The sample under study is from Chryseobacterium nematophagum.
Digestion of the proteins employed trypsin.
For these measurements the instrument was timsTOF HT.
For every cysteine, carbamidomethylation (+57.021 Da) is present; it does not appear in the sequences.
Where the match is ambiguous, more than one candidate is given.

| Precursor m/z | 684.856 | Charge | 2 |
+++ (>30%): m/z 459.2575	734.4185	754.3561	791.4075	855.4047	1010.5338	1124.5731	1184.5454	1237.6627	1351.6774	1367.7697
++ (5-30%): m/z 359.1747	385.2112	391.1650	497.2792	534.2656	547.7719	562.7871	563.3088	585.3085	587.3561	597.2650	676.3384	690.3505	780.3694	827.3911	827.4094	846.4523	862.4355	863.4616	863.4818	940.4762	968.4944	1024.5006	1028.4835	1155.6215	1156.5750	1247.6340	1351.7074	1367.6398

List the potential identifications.
MLNFEFKNPTK
ID confidence: very high

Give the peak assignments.
y9 1124.5731, y10 1237.6627, y8 1010.5338, y6 734.4185, y4 459.2575, y7 863.4616, y9^2+ 562.7871, y5 587.3561, b3 359.1747, prec-NH3^2+ 676.3384, internal NFE 391.1650, b8 1024.5006

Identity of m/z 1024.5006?
mz=1024.5006; ion=b8; description=the first 8 residues (MLNFEFKN), charge 1+

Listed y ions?
y4, y5, y6, y7, y8, y9 and y10.